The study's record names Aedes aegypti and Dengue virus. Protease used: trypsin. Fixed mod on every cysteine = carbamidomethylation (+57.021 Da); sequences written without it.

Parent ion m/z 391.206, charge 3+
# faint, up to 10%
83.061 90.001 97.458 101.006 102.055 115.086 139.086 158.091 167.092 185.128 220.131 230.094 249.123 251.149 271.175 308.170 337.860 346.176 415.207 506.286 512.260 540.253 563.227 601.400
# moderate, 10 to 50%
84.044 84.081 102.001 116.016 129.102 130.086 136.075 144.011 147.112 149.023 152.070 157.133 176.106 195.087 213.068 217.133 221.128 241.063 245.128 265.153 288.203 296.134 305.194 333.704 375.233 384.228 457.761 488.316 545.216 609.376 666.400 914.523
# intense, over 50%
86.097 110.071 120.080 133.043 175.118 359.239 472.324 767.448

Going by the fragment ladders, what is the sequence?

Precursor m/z 391.206, charge 3+, neutral mass 1170.596 Da.

y-ion ladder, read starting at the C-terminus, from H2O plus a proton (19.018):
y1 175.118: +156.100 = R
y2 288.203: +113.085 = L/I
y3 359.239: +71.036 = A
y4 472.324: +113.085 = L/I
y5 609.376: +137.052 = H
y6 666.400: +57.024 = G
y7 767.448: +101.048 = T
y8 914.523: +147.075 = F
Remaining mass between the last y ion and MH+: 257.08 = possibly C(+57.02) + P

Putting the steps together: [gap 257.08]FTGHLALR. This is not a full sequence. Mass does not tell L from I, so L stands for either.

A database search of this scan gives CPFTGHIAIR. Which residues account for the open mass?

The gap of 257.08 is C[Carbamidomethyl]P, calculated 257.083.
Peptide mass: 1170.597 Da (calculated).

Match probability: 99%
Ions assigned: immonium L/I 86.097; immonium H 110.071; immonium F 120.080; a1 133.043; IA-CO internal 157.133; y1-NH3 158.091; GH-CO internal 167.092; y1 175.118; IA internal 185.128; GH internal 195.087; PF-CO internal 217.133; FT-CO internal 221.128; a2 230.094; PF internal 245.128; FT internal 249.123; HI internal 251.149; y2-NH3 271.175; y2 288.203; TGH internal 296.134; y5++ 305.194; GHI internal 308.170; y6++ 333.704; y9+++ 337.860; PFT internal 346.176; y3 359.239; y7++ 384.228; y8++ 457.761; y4 472.324; y9++ 506.286; PFTGH internal 540.253; b5-H2O 545.216; b5 563.227; y5 609.376; y6 666.400; y7 767.448; y8 914.523